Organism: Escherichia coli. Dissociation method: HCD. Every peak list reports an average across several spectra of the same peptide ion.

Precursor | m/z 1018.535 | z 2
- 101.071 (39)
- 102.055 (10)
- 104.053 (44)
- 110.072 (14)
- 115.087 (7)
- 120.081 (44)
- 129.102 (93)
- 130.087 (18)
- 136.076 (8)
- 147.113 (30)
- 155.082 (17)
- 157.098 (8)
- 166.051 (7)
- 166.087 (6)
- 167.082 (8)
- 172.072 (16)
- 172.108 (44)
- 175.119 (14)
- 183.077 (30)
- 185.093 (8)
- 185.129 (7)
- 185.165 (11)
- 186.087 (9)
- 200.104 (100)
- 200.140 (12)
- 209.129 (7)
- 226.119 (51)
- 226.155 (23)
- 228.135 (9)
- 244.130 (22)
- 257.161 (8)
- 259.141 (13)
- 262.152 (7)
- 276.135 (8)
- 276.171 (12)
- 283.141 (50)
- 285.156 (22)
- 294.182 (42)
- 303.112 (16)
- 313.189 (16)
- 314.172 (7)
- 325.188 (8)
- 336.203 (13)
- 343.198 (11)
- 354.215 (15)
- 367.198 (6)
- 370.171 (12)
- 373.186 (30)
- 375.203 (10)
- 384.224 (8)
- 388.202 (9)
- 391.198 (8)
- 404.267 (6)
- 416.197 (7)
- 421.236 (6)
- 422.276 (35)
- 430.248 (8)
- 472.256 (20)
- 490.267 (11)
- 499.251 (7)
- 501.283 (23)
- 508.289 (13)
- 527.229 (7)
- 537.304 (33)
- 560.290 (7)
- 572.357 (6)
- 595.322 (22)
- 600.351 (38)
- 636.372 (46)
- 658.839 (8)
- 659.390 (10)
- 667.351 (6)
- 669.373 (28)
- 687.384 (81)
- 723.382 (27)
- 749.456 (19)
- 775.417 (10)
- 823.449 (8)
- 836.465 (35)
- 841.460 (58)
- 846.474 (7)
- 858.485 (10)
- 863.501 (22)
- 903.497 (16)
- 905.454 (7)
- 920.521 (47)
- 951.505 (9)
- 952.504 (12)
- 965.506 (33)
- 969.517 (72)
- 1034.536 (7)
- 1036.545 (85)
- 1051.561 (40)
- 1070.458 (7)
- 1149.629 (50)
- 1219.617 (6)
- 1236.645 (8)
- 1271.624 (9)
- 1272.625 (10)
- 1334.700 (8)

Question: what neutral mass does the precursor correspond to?
2035.055 Da, i.e. (m/z − 1.00728) × 2.

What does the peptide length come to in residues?
18 amino acid residues.

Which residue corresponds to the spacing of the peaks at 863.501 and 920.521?
The separation is 57.020, consistent with glycine (G) at residue mass 57.021.

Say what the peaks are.
101.071: Q immonium, 104.053: M immonium, 120.081: F immonium, 129.102: y1-H2O, 130.087: y1-NH3, 147.113: y1, 209.129: b2-NH3, 226.155: b2, 276.171: y2-H2O, 283.141: PGQ internal, 285.156: GNI internal, 294.182: y2, 336.203: b3-H2O, 343.198: VDK internal, 354.215: b3, 370.171: SPGQ internal, 373.186: PQF internal, 375.203: QFV internal, 384.224: GNIV internal, 391.198: DKF internal, 404.267: y3-H2O, 422.276: y3, 472.256: PQFV internal, 490.267: VDKF internal, 501.283: b4, 537.304: y4, 572.357: a5, 600.351: b5, 636.372: y5, 659.390: a6, 669.373: b6-H2O, 687.384: b6, 749.456: y6, 823.449: b8-H2O, 841.460: b8, 846.474: y7-NH3, 863.501: y7, 903.497: y8-NH3, 920.521: y8, 951.505: b9-H2O, 969.517: b9

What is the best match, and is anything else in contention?
KPQFVSPGQM[+15.9949]GNIVDKFK
Probability: 98%
Other contenders: none found